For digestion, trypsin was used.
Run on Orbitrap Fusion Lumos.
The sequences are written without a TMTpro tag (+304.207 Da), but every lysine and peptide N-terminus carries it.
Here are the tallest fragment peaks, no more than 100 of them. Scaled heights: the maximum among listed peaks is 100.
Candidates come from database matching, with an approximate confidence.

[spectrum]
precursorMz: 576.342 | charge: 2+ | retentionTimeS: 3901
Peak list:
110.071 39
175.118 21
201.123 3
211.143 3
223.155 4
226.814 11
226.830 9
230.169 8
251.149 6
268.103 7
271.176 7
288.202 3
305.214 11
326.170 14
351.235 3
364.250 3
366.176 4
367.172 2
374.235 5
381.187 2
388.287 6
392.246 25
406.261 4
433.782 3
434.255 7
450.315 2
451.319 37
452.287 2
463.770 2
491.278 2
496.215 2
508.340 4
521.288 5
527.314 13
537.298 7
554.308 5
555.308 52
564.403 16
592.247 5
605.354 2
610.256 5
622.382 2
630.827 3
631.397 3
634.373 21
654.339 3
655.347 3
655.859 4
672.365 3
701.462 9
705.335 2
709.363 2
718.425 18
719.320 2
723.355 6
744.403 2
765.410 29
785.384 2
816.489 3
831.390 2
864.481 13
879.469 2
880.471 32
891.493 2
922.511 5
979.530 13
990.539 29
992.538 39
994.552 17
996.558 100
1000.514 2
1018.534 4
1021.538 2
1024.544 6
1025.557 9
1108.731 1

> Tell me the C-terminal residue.
R, that is, arginine.

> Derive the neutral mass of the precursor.
Evaluating 2 × (m/z − 1.00728) gives 1150.669 Da.

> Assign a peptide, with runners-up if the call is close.
ESLMVLR
How sure: good, 90%
Alternative assignments: ESLMVIR (speculative, 5%)
I/L variants: identical fragment masses.

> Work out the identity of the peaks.
| m/z | ion |
|---|---|
| 175.12 | y1 |
| 251.15 | y4-NH3^2+ |
| 271.18 | y2-NH3 |
| 288.20 | y2 |
| 305.21 | whole tag |
| 406.26 | a1 |
| 434.26 | b1 |
| 521.29 | b2 |
| 631.40 | y5 |
| 634.37 | b3 |
| 718.43 | y6 |
| 765.41 | b4 |
| 864.48 | b5 |

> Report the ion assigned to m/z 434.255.
What appears at m/z 434.255 is b1, namely the first residue (E), charge 1+.

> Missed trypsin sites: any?
No, none.

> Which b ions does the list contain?
b1, b2, b3, b4 and b5.

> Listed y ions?
y1, y2, y5 and y6.